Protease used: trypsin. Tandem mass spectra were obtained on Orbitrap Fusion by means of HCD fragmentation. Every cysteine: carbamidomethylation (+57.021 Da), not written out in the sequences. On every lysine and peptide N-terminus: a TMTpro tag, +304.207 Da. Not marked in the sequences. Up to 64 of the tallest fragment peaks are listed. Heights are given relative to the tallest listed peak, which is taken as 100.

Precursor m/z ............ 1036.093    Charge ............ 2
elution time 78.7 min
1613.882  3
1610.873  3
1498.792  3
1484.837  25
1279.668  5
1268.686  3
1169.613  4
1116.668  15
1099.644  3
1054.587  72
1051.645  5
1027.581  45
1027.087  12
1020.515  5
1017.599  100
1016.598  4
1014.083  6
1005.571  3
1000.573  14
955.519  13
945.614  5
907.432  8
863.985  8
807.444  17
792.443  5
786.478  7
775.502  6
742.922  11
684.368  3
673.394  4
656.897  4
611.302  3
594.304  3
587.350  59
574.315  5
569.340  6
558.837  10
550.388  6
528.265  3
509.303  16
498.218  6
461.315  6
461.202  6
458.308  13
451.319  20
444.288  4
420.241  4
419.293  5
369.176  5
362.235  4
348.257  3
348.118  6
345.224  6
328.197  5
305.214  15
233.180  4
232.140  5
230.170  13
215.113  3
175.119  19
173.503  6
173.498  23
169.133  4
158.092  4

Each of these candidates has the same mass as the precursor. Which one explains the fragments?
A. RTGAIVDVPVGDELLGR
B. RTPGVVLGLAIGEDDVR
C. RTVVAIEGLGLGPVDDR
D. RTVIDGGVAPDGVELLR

A: RTGAIVDVPVGDELLGR.

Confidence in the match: 0.99
Annotation: y1 (175.119), y2 (232.140), y3 (345.224), y4 (458.308), y5 (587.350), y9 (955.519), y10 (1054.587), y11 (1169.613), y12 (1268.686), y16 (1610.873), b1 (461.315), b7 (1017.599), b8 (1116.668), b8²⁺ (558.837), b10²⁺ (656.897), b12 (1484.837), b12²⁺ (742.922), b13 (1613.882), b13²⁺ (807.444), b14²⁺ (863.985), y1-NH3 (158.092), y2-NH3 (215.113), y3-NH3 (328.197), y5-H2O (569.340), y6-H2O (684.368), b4-NH3 (673.394), b5-NH3 (786.478), b7-NH3 (1000.573), b8-NH3 (1099.644), p-H2O²⁺ (1027.087), p-NH3²⁺ (1027.581), internal PVGD (369.176), internal PVGDE (498.218), internal PVGDEL (611.302), tag ion (305.214)